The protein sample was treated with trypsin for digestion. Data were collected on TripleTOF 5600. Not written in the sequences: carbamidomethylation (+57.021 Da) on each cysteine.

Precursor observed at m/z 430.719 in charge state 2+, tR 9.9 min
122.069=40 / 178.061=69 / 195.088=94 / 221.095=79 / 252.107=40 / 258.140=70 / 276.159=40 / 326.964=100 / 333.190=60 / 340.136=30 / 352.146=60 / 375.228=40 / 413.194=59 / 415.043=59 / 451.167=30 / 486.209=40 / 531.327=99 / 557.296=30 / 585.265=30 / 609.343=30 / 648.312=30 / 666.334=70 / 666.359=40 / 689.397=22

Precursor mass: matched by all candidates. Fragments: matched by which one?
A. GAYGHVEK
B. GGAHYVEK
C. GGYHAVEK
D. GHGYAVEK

Candidate D, GHGYAVEK.

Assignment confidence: very likely, 90%
Assigned peaks: 195.09: b2+, 666.33: y6+, 276.16: y2+, 375.23: y3+, 252.11: b3+, 486.21: b5+